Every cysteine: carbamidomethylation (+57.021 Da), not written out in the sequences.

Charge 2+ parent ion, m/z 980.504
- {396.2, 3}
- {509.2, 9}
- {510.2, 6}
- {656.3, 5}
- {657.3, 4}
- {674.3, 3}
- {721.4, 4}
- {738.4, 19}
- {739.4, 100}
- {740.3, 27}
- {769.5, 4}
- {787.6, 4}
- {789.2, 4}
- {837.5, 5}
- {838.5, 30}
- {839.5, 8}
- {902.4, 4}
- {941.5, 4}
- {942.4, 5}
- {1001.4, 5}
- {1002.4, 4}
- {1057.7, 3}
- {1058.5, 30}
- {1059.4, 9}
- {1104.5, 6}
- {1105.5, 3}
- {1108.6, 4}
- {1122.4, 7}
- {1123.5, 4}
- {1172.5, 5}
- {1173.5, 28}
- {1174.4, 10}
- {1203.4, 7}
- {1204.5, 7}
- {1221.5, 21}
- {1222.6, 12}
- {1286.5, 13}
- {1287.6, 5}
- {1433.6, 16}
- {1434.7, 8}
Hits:
* EGINIFLDGYVPTENLR[+10.0083] [very likely]
Chemical formula: C82[13C]6H136N18[15N]4O28; Intensity explained: 84%; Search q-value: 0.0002; Organism: Homo sapiens; Measured neutral mass: 1958.993 Da
Fragment assignments:
739.4,y6
1058.5,y9
838.5,y7
1173.5,y10
740.3,y6 13C
1221.5,b11
1433.6,y12
1286.5,y11
1222.6,b11 13C
1174.4,y10 13C
1059.4,y9 13C
509.2,b5-H2O
839.5,y7 13C
1434.7,y12 13C
1203.4,b11-H2O
1122.4,b10
1104.5,b10-H2O
1287.6,y11 13C
1001.4,y8
942.4,b9-NH3
656.3,b6-H2O
1123.5,b10 13C
941.5,b9-H2O
902.4,b8
1002.4,y8 13C
721.4,y6-H2O
674.3,b6

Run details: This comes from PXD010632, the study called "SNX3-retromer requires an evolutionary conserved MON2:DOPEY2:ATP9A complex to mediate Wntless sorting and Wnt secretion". Sample source (organism): Homo sapiens. Recorded for this sample: strain: RPE-1; material: cell lysate; extract: GFP nanotrap immunoprecipitation; silac channels: GFP (light), GFP-SNX3 (medium), GFP-SNX12 (heavy). The digest was prepared with trypsin. Acquisition: CID on LTQ Orbitrap Velos. Fragment tolerance: 0.5 m/z.